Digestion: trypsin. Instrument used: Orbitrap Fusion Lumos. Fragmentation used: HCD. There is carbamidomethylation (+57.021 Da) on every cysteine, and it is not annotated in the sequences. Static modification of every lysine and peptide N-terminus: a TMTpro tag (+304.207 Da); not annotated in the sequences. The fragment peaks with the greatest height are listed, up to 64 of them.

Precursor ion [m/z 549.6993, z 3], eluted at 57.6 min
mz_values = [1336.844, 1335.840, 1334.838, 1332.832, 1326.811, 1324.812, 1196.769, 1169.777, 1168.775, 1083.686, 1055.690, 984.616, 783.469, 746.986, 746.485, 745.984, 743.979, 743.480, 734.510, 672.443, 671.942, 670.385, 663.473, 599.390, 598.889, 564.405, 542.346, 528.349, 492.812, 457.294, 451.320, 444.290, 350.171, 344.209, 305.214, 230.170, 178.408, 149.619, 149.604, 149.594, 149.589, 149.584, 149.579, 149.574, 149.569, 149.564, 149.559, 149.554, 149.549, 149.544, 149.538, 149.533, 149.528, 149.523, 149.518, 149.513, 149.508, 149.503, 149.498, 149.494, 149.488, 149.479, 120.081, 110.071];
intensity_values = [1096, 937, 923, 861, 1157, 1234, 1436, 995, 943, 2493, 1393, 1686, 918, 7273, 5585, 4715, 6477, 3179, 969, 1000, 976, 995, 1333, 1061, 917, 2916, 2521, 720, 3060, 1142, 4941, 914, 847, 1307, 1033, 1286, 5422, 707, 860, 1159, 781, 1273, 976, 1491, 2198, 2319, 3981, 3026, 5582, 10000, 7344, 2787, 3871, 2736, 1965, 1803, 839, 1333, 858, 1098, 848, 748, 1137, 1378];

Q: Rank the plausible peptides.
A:
#1 RPELLAVIK [0.99]

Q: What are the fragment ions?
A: y(1) 451.320 | b(6)++ 492.812 | y(2) 564.405 | b(7)++ 542.346 | b(7) 1083.686 | b(6) 984.616 | b(8) 1196.769 | a(7) 1055.690 | y(3) 663.473 | b(3)++ 344.209 | b(5)++ 457.294 | b(8)++ iso1 599.390 | intact tag 305.214 | b(3)-NH3 670.385 | a(8) iso1 1169.777 | y(4) 734.510 | a(8) 1168.775 | b(4)-NH3 783.469 | b(8)++ 598.889

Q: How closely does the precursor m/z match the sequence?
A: By calculation the m/z is 549.6986, which means an error of +1.3 ppm.

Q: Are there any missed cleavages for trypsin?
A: Count: 0.

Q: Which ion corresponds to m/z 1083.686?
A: The peak at m/z 1083.686 is b(7): the first 7 residues (RPELLAV), charge 1+.